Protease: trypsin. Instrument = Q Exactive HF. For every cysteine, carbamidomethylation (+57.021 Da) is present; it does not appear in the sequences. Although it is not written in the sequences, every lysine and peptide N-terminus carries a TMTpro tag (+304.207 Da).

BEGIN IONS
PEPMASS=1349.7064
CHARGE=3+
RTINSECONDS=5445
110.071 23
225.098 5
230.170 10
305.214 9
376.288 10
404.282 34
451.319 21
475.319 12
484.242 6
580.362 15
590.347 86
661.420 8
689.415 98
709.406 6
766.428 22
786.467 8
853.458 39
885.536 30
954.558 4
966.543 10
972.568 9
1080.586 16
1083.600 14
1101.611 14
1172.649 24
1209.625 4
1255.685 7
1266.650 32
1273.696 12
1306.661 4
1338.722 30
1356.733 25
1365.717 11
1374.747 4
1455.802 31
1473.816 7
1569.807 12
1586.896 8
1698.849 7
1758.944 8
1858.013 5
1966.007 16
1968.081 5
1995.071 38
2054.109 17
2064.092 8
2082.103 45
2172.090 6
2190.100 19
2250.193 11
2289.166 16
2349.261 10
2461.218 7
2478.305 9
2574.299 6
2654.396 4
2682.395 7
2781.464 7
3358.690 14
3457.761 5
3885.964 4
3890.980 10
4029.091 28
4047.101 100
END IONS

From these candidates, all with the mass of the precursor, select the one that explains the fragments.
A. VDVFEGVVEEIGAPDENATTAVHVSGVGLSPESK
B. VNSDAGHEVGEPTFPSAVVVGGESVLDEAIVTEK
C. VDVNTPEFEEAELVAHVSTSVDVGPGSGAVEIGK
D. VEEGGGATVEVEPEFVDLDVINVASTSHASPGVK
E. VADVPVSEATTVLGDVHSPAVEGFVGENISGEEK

E
Ion matches (b and y): 2 for A, 3 for B, 3 for C, 2 for D and 41 for E.

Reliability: confident, 99%
Ions assigned: 110.071 is imm. H | 225.098 is HS internal | 305.214 is tag ion | 376.288 is a1+ | 404.282 is b1+ | 451.319 is y1+ | 475.319 is b2+ | 484.242 is PVSEA internal | 580.362 is y2+ | 590.347 is b3+ | 661.420 is a4+ | 689.415 is b4+ | 709.406 is y3+ | 766.428 is y4+ | 786.467 is b5+ | 853.458 is y5+ | 885.536 is b6+ | 954.558 is b7-H2O+ | 966.543 is y6+ | 972.568 is b7+ | 1080.586 is y7+ | 1083.600 is b8-H2O+ | 1101.611 is b8+ | 1172.649 is b9+ | 1209.625 is y8+ | 1255.685 is b10-H2O+ | 1266.650 is y9+ | 1273.696 is b10+ | 1356.733 is b11-H2O+ | 1365.717 is y10+ | 1374.747 is b11+ | 1455.802 is b12-H2O+ | 1473.816 is b12+ | 1569.807 is y12+ | 1586.896 is b13+ | 1698.849 is y13+ | 1758.944 is b15+ | 1858.013 is b16+ | 1966.007 is y16+ | 1995.071 is b17+ | 2054.109 is a18+ | 2064.092 is b18-H2O+ | 2082.103 is b18+ | 2172.090 is y18-H2O+ | 2190.100 is y18+ | 2250.193 is b20+ | 2289.166 is y19+ | 2349.261 is b21+ | 2461.218 is y21+ | 2478.305 is b22+ | 2574.299 is y22+ | 2654.396 is a24+ | 2682.395 is b24+ | 2781.464 is b25+ | 3358.690 is y30+ | 3457.761 is y31+ | 4047.101 is p+